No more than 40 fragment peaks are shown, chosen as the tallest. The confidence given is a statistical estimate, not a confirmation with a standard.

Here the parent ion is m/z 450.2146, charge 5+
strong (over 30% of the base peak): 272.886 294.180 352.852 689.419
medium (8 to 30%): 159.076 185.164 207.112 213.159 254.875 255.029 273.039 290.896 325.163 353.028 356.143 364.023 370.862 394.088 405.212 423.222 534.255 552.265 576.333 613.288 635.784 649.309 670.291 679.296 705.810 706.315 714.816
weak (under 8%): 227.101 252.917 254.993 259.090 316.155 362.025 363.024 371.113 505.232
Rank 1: ASFNHFDKDHTGALGPEEFK [0.90]
PTMs: none
Formula: C101H143N27O32
Monoisotopic mass: 2246.0392 Da
Mass error: -1.2 ppm
Cleavages seen: 7 of 19
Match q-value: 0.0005
What each peak is: {"b2": 159.076, "y2": 294.180, "y5-H2O²⁺": 316.155, "y5²⁺": 325.163, "int PEE": 356.143, "y3-H2O": 405.212, "y3": 423.222, "y4-H2O": 534.255, "y4": 552.265, "b12-H2O²⁺": 670.291, "b12²⁺": 679.296, "b13-H2O²⁺": 705.810, "b13-H2O²⁺+i": 706.315, "b13²⁺": 714.816}

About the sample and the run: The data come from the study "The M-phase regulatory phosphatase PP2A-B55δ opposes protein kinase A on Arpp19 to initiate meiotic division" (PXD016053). In terms of species, the sample is from Xenopus laevis. Protein digestion was performed with trypsin. Spectra were acquired on Q Exactive Plus.